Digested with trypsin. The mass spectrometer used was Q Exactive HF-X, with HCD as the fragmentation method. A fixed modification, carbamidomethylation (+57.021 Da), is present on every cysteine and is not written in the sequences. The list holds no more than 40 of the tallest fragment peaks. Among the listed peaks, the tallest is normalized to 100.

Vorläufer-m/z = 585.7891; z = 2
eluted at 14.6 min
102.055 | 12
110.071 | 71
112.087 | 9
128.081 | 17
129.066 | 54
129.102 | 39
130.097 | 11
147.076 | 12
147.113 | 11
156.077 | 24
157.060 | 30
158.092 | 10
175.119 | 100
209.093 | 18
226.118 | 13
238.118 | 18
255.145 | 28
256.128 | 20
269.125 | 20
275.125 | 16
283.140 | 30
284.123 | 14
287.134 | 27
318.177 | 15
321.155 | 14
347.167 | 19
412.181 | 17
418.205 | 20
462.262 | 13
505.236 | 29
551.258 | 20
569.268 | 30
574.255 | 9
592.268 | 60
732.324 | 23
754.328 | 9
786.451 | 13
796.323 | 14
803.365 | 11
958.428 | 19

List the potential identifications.
CSHGIAQVGNK
Confidence: confident, 99%

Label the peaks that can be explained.
immonium H 110.071
y_1-H2O 129.102
y_1 147.113
y_3 318.177
y_9^2 462.262
b_7 754.328
y_8 786.451

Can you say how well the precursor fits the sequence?
The calculated value is m/z 585.7878, and the resulting error is +2.1 ppm.

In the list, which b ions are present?
b7.

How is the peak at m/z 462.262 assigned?
m/z 462.262 is assigned as y_9^2, that is, the last 9 residues (HGIAQVGNK), charge 2+.

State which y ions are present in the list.
y1, y3, y8 and y9.